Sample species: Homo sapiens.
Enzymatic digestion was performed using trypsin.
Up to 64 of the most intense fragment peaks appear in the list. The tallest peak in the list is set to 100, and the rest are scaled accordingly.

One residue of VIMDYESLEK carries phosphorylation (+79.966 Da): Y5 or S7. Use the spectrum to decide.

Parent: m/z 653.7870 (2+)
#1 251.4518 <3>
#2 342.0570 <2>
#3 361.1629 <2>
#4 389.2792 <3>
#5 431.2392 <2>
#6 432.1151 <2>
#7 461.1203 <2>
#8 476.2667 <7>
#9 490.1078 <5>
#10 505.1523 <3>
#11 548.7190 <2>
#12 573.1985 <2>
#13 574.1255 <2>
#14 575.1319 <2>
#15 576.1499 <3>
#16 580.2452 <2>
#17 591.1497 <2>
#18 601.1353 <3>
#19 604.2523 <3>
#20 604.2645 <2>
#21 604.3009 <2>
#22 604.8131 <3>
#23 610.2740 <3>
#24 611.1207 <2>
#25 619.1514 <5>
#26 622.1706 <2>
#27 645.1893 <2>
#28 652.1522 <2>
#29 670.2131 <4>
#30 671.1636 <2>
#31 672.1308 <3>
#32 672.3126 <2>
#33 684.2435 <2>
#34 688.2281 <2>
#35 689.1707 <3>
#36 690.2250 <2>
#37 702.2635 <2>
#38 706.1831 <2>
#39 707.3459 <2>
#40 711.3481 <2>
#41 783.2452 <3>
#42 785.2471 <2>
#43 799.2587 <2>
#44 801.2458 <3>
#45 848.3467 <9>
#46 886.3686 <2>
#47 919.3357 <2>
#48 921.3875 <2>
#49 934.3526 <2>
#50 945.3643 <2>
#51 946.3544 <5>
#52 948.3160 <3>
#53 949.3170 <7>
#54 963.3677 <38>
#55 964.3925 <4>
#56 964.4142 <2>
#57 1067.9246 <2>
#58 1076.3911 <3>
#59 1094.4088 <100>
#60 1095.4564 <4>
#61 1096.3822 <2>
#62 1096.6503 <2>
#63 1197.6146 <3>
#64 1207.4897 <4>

Modification at Y5 explains y4+ at 476.2667 and b5+ at 702.2635; modification at S7 does not. The modification is assigned to Y5: VIMDY[Phospho]ESLEK.

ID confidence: 0.99
Fragment assignments:
ion	m/z
y4+	476.2667
y6+	848.3467
y7+	963.3677
y8+	1094.4088
y9+	1207.4897
y9++	604.2523
b5+	702.2635
y7-H2O+	945.3643
y7-NH3+	946.3544
y8-H2O+	1076.3911
b5-H2O+	684.2435
internal-Y[Phospho]ESL	573.1985